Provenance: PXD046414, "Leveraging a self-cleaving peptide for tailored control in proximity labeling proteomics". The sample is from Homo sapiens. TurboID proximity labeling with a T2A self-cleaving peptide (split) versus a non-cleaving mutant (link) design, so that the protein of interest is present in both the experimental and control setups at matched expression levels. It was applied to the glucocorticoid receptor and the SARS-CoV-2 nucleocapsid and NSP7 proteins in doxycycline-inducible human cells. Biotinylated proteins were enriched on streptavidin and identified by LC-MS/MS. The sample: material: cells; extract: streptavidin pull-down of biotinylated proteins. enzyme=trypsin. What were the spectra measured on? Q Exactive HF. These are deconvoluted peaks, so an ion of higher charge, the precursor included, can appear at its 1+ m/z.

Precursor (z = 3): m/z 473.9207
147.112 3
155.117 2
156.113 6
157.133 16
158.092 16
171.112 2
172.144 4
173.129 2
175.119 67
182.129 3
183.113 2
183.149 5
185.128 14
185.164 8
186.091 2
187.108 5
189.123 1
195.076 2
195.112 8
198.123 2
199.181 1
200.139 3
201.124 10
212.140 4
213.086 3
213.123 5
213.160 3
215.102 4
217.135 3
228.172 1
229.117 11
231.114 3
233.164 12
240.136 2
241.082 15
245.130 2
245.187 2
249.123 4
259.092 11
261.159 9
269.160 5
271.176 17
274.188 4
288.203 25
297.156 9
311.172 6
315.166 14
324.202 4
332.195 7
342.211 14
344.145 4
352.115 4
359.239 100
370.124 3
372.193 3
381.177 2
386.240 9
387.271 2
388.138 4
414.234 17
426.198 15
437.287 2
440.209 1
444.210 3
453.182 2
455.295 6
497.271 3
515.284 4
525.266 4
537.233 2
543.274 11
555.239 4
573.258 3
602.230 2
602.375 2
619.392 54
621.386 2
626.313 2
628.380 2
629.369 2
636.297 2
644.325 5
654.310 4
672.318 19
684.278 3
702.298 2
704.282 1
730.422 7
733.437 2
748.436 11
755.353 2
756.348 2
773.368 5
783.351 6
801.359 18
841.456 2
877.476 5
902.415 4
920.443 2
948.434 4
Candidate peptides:
- KADVEEEFLALR - confident, 99%
PTMs: none; Theoretical neutral mass: 1418.7405 Da; Share of listed intensity explained: 77%; Bonds covered: 10 of 11; Protein: Proliferation marker protein Ki-67 (MKI67, P46013); Observed mass: 1418.740 Da; Residues the ladder does not order: K1-A2
Ions assigned: 359.239: y3, 175.119: y1, 619.392: y5, 288.203: y2, 672.318: b6, 801.359: b7, 271.176: y2-NH3, 414.234: b4, 157.133: int. LA-CO, 158.092: y1-NH3, 241.082: int. EE-H2O, 342.211: y3-NH3, 185.128: int. LA, 315.166: b3, 233.164: int. FL-CO, 748.436: y6, 543.274: b5, 259.092: int. EE, 229.117: int. VE, 201.124: int. VE-CO, 261.159: int. FL, 386.240: a4, 297.156: b3-H2O, 730.422: y6-H2O, 332.195: int. FLA, 455.295: y4-NH3, 783.351: b7-H2O, 773.368: a7, 644.325: a6, 187.108: int. DV-CO, 877.476: y7, 344.145: int. DVE, 948.434: b8, 215.102: int. DV, 525.266: b5-H2O, 172.144: a2, 388.138: int. EEE, 515.284: a5, 654.310: b6-H2O, 200.139: b2, 370.124: int. EEE-H2O, 182.129: b2-H2O, 183.113: b2-NH3